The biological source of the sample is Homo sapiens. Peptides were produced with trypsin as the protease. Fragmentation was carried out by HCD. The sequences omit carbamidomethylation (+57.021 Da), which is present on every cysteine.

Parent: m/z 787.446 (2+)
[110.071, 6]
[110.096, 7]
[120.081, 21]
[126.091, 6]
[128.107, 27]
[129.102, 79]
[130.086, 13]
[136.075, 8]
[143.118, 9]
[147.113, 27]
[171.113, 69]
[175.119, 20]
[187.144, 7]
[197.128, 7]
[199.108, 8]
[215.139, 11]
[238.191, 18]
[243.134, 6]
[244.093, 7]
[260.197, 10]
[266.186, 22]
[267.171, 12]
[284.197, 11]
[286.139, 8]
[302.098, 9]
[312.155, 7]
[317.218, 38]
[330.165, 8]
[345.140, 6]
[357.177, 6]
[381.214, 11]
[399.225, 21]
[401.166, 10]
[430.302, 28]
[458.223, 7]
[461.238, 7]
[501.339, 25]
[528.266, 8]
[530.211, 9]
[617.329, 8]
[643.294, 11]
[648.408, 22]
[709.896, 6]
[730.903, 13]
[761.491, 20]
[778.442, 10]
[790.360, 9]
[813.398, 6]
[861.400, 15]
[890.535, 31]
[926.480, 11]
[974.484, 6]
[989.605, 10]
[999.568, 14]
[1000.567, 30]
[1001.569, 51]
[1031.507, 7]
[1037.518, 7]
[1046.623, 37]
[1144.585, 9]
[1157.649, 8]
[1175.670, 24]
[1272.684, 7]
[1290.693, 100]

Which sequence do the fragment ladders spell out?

Precursor (2+) at m/z 787.446: neutral mass 1572.877 Da.

Reading the y ions from the C-terminus, with water plus a proton (19.018) as the start:
y1 147.113: +128.095 = K
y2 260.197: +113.084 = L/I
y3 317.218: +57.021 = G
y4 430.302: +113.084 = L/I
y5 501.339: +71.037 = A
y6 648.408: +147.069 = F
y7 761.491: +113.083 = L/I
y8 890.535: +129.044 = E
y9 989.605: +99.070 = V
y10 1046.623: +57.018 = G
y11 1175.670: +129.047 = E
y12 1290.693: +115.023 = D
MH+ - last y ion: 283.19 = residues left unassigned

b series | from N-terminus | start H+ (1.007):
b? 284.197: +283.190 = residues left unassigned
b? 399.225: +115.028 = D
b? 528.266: +129.041 = E
b? 813.398: +285.132 = a gap consistent with E + R, or V + W
b? 926.480: +113.082 = L/I
b? 1144.585: +218.105 = a gap consistent with A + F

Partial sequence: [283.190 Da]DEGVELFALGLK. I and L are not distinguished.

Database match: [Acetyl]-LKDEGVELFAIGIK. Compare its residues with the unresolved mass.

[Acetyl]-LK weighs 283.190, for the gap of 283.190.
Total: 1572.876 Da calculated, 1572.877 Da from the precursor.

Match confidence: secure
Peak identities:
- y12, 1290.693
- y1-H2O, 129.102
- IG internal, 171.113
- y3, 317.218
- y10, 1046.623
- y8, 890.535
- y4, 430.302
- y1, 147.113
- a1, 128.107
- y5, 501.339
- y11, 1175.670
- b2-H2O, 266.186
- y6, 648.408
- imm(F), 120.081
- b3, 399.225
- y7, 761.491
- y1-NH3, 130.086
- b2-NH3, 267.171
- b3-H2O, 381.214
- b2, 284.197
- b8, 926.480
- EL-CO internal, 215.139
- y9, 989.605
- y2, 260.197
- prec-H2O++, 778.442
- DEGV internal, 401.166
- DEG internal, 302.098
- b10, 1144.585
- IG-CO internal, 143.118
- EGV internal, 286.139
- b4, 528.266
- y11-H2O, 1157.649
- ELFA internal, 461.238
- y12-H2O, 1272.684
- EL internal, 243.134
- b7, 813.398
- y13++, 709.896